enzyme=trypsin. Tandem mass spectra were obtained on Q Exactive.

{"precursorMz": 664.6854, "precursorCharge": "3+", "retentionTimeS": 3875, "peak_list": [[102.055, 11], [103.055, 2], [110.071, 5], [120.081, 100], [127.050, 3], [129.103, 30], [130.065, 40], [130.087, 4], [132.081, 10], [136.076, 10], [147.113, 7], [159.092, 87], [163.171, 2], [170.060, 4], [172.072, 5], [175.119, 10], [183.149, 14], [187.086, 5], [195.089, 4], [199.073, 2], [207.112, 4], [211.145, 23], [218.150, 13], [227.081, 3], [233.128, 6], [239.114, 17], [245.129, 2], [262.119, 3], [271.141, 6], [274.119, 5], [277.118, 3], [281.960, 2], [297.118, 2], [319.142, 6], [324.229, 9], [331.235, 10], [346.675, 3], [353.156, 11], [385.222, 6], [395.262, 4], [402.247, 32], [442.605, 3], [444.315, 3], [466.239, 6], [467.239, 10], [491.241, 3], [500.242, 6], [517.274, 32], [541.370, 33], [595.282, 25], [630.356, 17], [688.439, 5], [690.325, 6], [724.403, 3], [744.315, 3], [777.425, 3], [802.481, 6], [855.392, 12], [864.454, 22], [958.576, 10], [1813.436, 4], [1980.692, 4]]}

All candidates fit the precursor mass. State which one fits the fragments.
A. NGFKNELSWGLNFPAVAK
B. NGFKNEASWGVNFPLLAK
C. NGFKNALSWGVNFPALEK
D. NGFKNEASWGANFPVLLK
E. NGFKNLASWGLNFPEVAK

The answer is B, NGFKNEASWGVNFPLLAK.

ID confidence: firm
Peaks accounted for:
m/z 147.113: y1 +K
m/z 218.150: y2 +A
m/z 331.235: y3 +L
m/z 444.315: y4 +L
m/z 541.370: y5 +P
m/z 688.439: y6 +F
m/z 802.481: y7 +N
m/z 958.576: y9 +GV
m/z 172.072: b2 +NG
m/z 319.142: b3 +F
m/z 690.325: b6 +KNE
m/z 129.103: y1-H2O
m/z 130.087: y1-NH3
m/z 271.141: internal GVN
m/z 324.229: internal PLL
m/z 395.262: internal PLLA
m/z 102.055: imm. E
m/z 120.081: imm. F
m/z 159.092: imm. W